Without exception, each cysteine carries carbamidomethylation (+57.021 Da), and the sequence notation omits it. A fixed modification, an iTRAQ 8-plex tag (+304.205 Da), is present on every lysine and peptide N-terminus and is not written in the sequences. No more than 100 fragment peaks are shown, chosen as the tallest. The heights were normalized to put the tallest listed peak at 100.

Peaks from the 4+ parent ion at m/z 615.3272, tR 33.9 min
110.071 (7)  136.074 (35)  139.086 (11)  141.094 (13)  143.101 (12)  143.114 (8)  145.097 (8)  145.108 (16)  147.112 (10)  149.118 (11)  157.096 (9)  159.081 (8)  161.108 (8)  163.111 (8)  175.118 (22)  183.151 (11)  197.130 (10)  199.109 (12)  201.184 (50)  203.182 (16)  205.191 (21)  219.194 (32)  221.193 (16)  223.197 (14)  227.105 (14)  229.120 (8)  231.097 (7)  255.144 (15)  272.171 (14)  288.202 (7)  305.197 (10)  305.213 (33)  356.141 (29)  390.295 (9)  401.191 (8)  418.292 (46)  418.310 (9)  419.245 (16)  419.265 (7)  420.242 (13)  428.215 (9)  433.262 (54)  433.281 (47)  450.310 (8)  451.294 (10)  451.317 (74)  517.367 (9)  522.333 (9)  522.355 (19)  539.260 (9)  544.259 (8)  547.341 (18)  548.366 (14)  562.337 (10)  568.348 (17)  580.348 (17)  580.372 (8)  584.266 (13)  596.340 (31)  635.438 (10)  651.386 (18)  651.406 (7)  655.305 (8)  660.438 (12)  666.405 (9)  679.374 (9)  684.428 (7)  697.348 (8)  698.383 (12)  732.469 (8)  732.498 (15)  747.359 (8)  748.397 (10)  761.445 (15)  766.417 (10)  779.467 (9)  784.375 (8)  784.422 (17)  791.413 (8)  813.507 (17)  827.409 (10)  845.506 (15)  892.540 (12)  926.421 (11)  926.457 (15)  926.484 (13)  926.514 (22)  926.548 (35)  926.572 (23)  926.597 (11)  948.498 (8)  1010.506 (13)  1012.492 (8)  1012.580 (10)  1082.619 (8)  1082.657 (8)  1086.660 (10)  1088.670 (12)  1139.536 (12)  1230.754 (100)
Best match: QYTSPEEIDAQLQAEK
Posterior probability: 0.99
Modifications: only the fixed ones; Molecular formula: C93[13C]14H172N26[15N]2O37; Monoisotopic mass: 2457.2849 Da; Mass error: -2.1 ppm; Explained intensity: 21%; From protein: Casein kinase substrate phosphoprotein PP28 domain-containing protein (PDAP1, A0ABI7WC42)
Peak annotations: [(451.317, "y1"), (433.281, "b1"), (136.074, "imm. Y"), (596.340, "b2"), (651.386, "y9-H2O 2+"), (568.348, "a2"), (784.422, "b4"), (761.445, "y4-H2O"), (1010.506, "b6"), (1139.536, "b7"), (892.540, "y5"), (766.417, "b4-H2O"), (779.467, "y4"), (679.374, "b3-H2O"), (580.372, "y2"), (651.406, "y3")]

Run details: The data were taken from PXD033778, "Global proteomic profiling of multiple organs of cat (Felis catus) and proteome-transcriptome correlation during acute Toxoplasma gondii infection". The sample comes from Felis catus. Recorded for this sample: time: 7 days post-infection. Cleaved with trypsin. Spectra were acquired on TripleTOF 5600.